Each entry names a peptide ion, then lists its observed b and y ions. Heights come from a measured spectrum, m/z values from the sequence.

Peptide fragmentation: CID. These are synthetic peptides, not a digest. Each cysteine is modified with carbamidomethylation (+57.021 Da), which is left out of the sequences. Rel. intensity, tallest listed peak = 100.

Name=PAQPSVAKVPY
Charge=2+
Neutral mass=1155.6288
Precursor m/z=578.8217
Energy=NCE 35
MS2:
m/z: 169.097 Int.: 2 b2
m/z: 182.081 Int.: 6 y1
m/z: 279.134 Int.: 100 y2
m/z: 297.156 Int.: 44 b3
m/z: 378.202 Int.: 12 y3
m/z: 394.208 Int.: 2 b4
m/z: 430.747 Int.: 6 y8++
m/z: 439.758 Int.: 5 b9++
m/z: 481.241 Int.: 2 b5
m/z: 488.285 Int.: 18 b10++
m/z: 494.777 Int.: 5 y9++
m/z: 506.297 Int.: 7 y4
m/z: 651.346 Int.: 6 b7
m/z: 676.403 Int.: 2 y6
m/z: 763.435 Int.: 3 y7
m/z: 779.441 Int.: 12 b8
m/z: 860.488 Int.: 92 y8
m/z: 878.509 Int.: 90 b9
m/z: 975.562 Int.: 7 b10
m/z: 988.546 Int.: 2 y9
m/z: 1059.583 Int.: 1 y10

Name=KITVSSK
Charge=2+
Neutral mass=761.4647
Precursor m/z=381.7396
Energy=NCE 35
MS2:
m/z: 147.113 Int.: 12 y1
m/z: 234.145 Int.: 5 y2
m/z: 242.186 Int.: 8 b2
m/z: 261.150 Int.: 2 y5++
m/z: 308.687 Int.: 6 b6++
m/z: 317.692 Int.: 7 y6++
m/z: 321.177 Int.: 9 y3
m/z: 343.234 Int.: 4 b3
m/z: 420.245 Int.: 7 y4
m/z: 442.302 Int.: 4 b4
m/z: 521.293 Int.: 100 y5
m/z: 529.334 Int.: 4 b5
m/z: 616.366 Int.: 13 b6
m/z: 634.377 Int.: 91 y6

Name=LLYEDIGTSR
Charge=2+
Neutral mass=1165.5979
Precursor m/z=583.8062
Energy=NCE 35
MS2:
m/z: 227.175 Int.: 26 b2
m/z: 262.151 Int.: 4 y2
m/z: 363.199 Int.: 9 y3
m/z: 390.239 Int.: 8 b3
m/z: 420.220 Int.: 39 y4
m/z: 470.722 Int.: 42 y8++
m/z: 519.281 Int.: 10 b4
m/z: 527.264 Int.: 6 y9++
m/z: 533.304 Int.: 13 y5
m/z: 634.308 Int.: 10 b5
m/z: 648.331 Int.: 25 y6
m/z: 747.392 Int.: 17 b6
m/z: 777.374 Int.: 28 y7
m/z: 804.414 Int.: 5 b7
m/z: 905.461 Int.: 3 b8
m/z: 940.437 Int.: 100 y8
m/z: 1053.521 Int.: 2 y9

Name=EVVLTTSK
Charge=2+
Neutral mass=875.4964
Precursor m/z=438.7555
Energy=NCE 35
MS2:
m/z: 147.113 Int.: 15 y1
m/z: 229.118 Int.: 12 b2
m/z: 234.145 Int.: 44 y2
m/z: 275.166 Int.: 5 y5++
m/z: 324.700 Int.: 34 y6++
m/z: 328.187 Int.: 20 b3
m/z: 335.193 Int.: 93 y3
m/z: 374.234 Int.: 39 y7++
m/z: 549.324 Int.: 100 y5
m/z: 648.393 Int.: 51 y6
m/z: 730.398 Int.: 5 b7

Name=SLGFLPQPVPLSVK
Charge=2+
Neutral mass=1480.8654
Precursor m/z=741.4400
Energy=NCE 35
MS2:
m/z: 258.145 Int.: 1 b3
m/z: 405.213 Int.: 6 b4
m/z: 482.795 Int.: 12 y9++
m/z: 518.297 Int.: 23 b5
m/z: 539.337 Int.: 8 y10++
m/z: 543.350 Int.: 18 y5
m/z: 641.382 Int.: 2 y12++
m/z: 939.530 Int.: 10 b9
m/z: 964.583 Int.: 100 y9
m/z: 1077.667 Int.: 10 y10
m/z: 1149.667 Int.: 1 b11
m/z: 1335.767 Int.: 2 b13

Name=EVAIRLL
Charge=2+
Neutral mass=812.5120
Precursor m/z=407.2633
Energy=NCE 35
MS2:
m/z: 132.102 Int.: 8 y1
m/z: 229.118 Int.: 7 b2
m/z: 245.186 Int.: 10 y2
m/z: 257.689 Int.: 1 y4++
m/z: 293.208 Int.: 21 y5++
m/z: 300.155 Int.: 2 b3
m/z: 401.287 Int.: 100 y3
m/z: 514.371 Int.: 13 y4
m/z: 585.408 Int.: 27 y5
m/z: 682.425 Int.: 2 b6

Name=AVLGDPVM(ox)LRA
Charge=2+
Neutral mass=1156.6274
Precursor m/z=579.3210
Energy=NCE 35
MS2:
m/z: 171.113 Int.: 2 b2
m/z: 246.156 Int.: 3 y2
m/z: 284.197 Int.: 6 b3
m/z: 341.218 Int.: 4 b4
m/z: 351.702 Int.: 2 y6++
m/z: 359.240 Int.: 4 y3
m/z: 409.215 Int.: 5 y7++
m/z: 437.726 Int.: 5 y8++
m/z: 456.245 Int.: 30 b5
m/z: 494.268 Int.: 100 y9++
m/z: 506.276 Int.: 9 y4
m/z: 534.797 Int.: 39 b10++
m/z: 543.802 Int.: 10 y10++
m/z: 553.298 Int.: 3 b6
m/z: 605.344 Int.: 2 y5
m/z: 652.366 Int.: 3 b7
m/z: 702.397 Int.: 63 y6
m/z: 799.402 Int.: 5 b8
m/z: 817.424 Int.: 14 y7
m/z: 874.445 Int.: 37 y8
m/z: 912.486 Int.: 5 b9
m/z: 987.529 Int.: 13 y9

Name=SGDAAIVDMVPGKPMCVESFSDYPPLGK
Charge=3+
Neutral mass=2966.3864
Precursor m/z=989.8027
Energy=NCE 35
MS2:
m/z: 317.218 Int.: 3 y3
m/z: 331.125 Int.: 1 b4
m/z: 402.162 Int.: 2 b5
m/z: 414.271 Int.: 4 y4
m/z: 438.727 Int.: 1 y8++
m/z: 511.324 Int.: 32 y5
m/z: 512.261 Int.: 13 y9++
m/z: 515.246 Int.: 10 b6
m/z: 614.314 Int.: 10 b7
m/z: 620.298 Int.: 2 y11++
m/z: 621.313 Int.: 1 b13++
m/z: 669.840 Int.: 1 b14++
m/z: 674.387 Int.: 25 y6
m/z: 729.341 Int.: 10 b8
m/z: 735.360 Int.: 2 b15++
m/z: 749.848 Int.: 7 y13++
m/z: 789.414 Int.: 15 y7
m/z: 815.375 Int.: 7 b16++
m/z: 860.382 Int.: 29 b9
m/z: 863.894 Int.: 13 y15++
m/z: 864.910 Int.: 25 b17++
m/z: 876.446 Int.: 33 y8
m/z: 927.942 Int.: 17 y16++
m/z: 929.431 Int.: 21 b18++
m/z: 956.453 Int.: 10 y17++
m/z: 959.450 Int.: 80 b10
m/z: 972.947 Int.: 29 b19++
m/z: 1004.979 Int.: 100 y18++
m/z: 1023.515 Int.: 13 y9
m/z: 1046.481 Int.: 9 b20++
m/z: 1054.513 Int.: 44 y19++
m/z: 1056.503 Int.: 20 b11
m/z: 1089.997 Int.: 7 b21++
m/z: 1110.547 Int.: 20 y10
m/z: 1113.525 Int.: 13 b12
m/z: 1120.033 Int.: 13 y20++
m/z: 1147.510 Int.: 15 b22++
m/z: 1177.547 Int.: 53 y21++
m/z: 1227.081 Int.: 23 y22++
m/z: 1229.042 Int.: 48 b23++
m/z: 1239.589 Int.: 28 y11
m/z: 1241.620 Int.: 12 b13
m/z: 1277.569 Int.: 14 b24++
m/z: 1283.623 Int.: 23 y23++
m/z: 1319.142 Int.: 8 y24++
m/z: 1326.095 Int.: 5 b25++
m/z: 1338.658 Int.: 7 y12
m/z: 1354.660 Int.: 4 y25++
m/z: 1411.148 Int.: 11 b27++
m/z: 1440.684 Int.: 2 y27++
m/z: 1469.713 Int.: 3 b15
m/z: 1498.688 Int.: 11 y13
m/z: 1726.781 Int.: 5 y15
m/z: 1728.812 Int.: 3 b17

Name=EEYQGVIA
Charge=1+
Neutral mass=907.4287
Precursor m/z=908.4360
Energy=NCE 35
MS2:
m/z: 422.156 Int.: 4 b3
m/z: 487.287 Int.: 4 y5
m/z: 550.214 Int.: 6 b4
m/z: 607.236 Int.: 3 b5
m/z: 650.351 Int.: 9 y6
m/z: 706.304 Int.: 91 b6
m/z: 819.388 Int.: 100 b7

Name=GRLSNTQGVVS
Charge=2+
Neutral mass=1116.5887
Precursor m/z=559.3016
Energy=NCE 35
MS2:
m/z: 205.118 Int.: 11 y2
m/z: 361.208 Int.: 1 y4
m/z: 414.246 Int.: 1 b4
m/z: 457.246 Int.: 20 b9++
m/z: 489.267 Int.: 8 y5
m/z: 506.780 Int.: 100 b10++
m/z: 528.289 Int.: 4 b5
m/z: 590.314 Int.: 1 y6
m/z: 629.337 Int.: 2 b6
m/z: 757.395 Int.: 5 b7
m/z: 814.417 Int.: 2 b8
m/z: 913.485 Int.: 35 b9

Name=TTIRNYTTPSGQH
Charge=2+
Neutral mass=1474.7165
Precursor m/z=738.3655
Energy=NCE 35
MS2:
m/z: 284.135 Int.: 1 y2
m/z: 341.157 Int.: 8 y3
m/z: 428.189 Int.: 5 y4
m/z: 472.288 Int.: 8 b4
m/z: 502.725 Int.: 2 y9++
m/z: 525.242 Int.: 80 y5
m/z: 580.776 Int.: 5 y10++
m/z: 586.331 Int.: 5 b5
m/z: 596.801 Int.: 2 b11++
m/z: 626.289 Int.: 16 y6
m/z: 637.318 Int.: 5 y11++
m/z: 660.831 Int.: 3 b12++
m/z: 687.842 Int.: 7 y12++
m/z: 727.337 Int.: 5 y7
m/z: 749.394 Int.: 11 b6
m/z: 850.442 Int.: 22 b7
m/z: 890.400 Int.: 5 y8
m/z: 951.489 Int.: 100 b8
m/z: 1004.443 Int.: 7 y9
m/z: 1048.542 Int.: 2 b9
m/z: 1135.574 Int.: 11 b10
m/z: 1160.544 Int.: 2 y10
m/z: 1192.596 Int.: 10 b11
m/z: 1320.654 Int.: 61 b12

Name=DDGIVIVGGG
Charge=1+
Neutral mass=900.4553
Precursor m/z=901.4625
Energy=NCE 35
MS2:
m/z: 401.167 Int.: 5 b4
m/z: 402.235 Int.: 8 y5
m/z: 500.235 Int.: 14 b5
m/z: 501.303 Int.: 6 y6
m/z: 613.319 Int.: 50 b6
m/z: 614.387 Int.: 3 y7
m/z: 671.409 Int.: 2 y8
m/z: 712.388 Int.: 100 b7
m/z: 769.409 Int.: 56 b8
m/z: 786.436 Int.: 4 y9
m/z: 826.430 Int.: 47 b9